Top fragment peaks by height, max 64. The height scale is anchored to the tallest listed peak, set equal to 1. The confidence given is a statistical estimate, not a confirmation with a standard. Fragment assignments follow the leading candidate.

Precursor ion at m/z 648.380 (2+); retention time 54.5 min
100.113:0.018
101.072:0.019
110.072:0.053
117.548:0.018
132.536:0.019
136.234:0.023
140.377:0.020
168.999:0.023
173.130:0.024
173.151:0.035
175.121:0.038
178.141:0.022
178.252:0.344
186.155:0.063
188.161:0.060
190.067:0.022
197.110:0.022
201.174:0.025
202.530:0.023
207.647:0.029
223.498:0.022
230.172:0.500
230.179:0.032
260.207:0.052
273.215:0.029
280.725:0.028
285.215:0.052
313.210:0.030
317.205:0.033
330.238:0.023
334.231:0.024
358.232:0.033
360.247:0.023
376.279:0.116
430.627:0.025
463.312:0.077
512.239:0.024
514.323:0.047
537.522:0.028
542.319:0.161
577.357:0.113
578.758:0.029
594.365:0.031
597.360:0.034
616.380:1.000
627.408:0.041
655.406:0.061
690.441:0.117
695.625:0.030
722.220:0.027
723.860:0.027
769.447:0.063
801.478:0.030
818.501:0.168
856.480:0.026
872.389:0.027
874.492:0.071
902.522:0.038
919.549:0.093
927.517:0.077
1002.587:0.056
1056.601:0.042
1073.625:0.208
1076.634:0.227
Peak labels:
101.072 → immonium Q
230.172 → whole tag
376.279 → y_1
463.312 → y_2
542.319 → b_3-64
577.357 → y_3
616.380 → p-64^2
655.406 → b_4-64
690.441 → y_4
769.447 → b_5-64
801.478 → y_5-17
818.501 → y_5
856.480 → b_6-64
902.522 → y_6-17
919.549 → y_6
Proposed peptide: (+229.16)-M(+15.99)TQLNSK(+229.16) 0.99
PTMs: a TMT 6/10/11-plex tag on the N-terminus, oxidation on M1 and a TMT 6/10/11-plex tag on K7
Theoretical neutral mass: 1294.7321 Da
Bond coverage: 6 of 6
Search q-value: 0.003
From protein: 2,3-bisphosphoglycerate-independent phosphoglycerate mutase (gpmI, B8FXW0)
Protein's organism: Desulfitobacterium hafniense
Residues the ladder does not order: none

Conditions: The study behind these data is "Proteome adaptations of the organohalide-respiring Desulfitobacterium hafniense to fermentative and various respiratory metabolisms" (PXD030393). Species: Desulfitobacterium hafniense DCB-2. Sample conditions: strain: DCB-2; material: cells; extract: OFF-Gel peptide fraction; fraction: 12. Digested with trypsin. Instrument: Orbitrap Fusion Lumos, HCD.